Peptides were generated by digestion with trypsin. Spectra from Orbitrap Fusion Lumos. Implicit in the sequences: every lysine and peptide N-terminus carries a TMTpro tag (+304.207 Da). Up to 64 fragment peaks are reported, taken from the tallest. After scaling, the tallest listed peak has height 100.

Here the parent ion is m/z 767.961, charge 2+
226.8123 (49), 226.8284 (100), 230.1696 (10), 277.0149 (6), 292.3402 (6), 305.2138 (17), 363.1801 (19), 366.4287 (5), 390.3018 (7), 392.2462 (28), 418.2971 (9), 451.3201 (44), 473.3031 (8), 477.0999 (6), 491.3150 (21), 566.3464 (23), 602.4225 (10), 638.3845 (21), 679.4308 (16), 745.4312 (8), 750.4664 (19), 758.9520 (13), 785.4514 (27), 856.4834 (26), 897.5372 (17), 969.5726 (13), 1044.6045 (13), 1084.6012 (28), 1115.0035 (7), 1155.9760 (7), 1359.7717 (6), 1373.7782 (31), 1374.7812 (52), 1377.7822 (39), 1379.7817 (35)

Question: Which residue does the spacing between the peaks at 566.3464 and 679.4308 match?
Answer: A difference of 113.0844 is observed; it matches leucine or isoleucine (L/I), residue mass 113.0841.

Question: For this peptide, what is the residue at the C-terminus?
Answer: Lysine, symbol K.

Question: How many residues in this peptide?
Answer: Residue count: 8.

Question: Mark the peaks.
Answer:
| m/z | ion |
|---|---|
| 451.3201 | y1 +K |
| 566.3464 | y2 +D |
| 679.4308 | y3 +L |
| 750.4664 | y4 +A |
| 897.5372 | y5 +F |
| 1044.6045 | y6 +F |
| 392.2462 | b1 +S |
| 491.3150 | b2 +V |
| 638.3845 | b3 +F |
| 785.4514 | b4 +F |
| 856.4834 | b5 +A |
| 969.5726 | b6 +L |
| 1084.6012 | b7 +D |
| 473.3031 | b2-H2O |
| 758.9520 | precursor-H2O++ |
| 305.2138 | tag ion |

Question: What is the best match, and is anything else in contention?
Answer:
  SVFFALDK | 0.99

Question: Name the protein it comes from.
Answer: Mg2+ and Co2+ transporter (corB, Q6MP82), residues 202 to 209.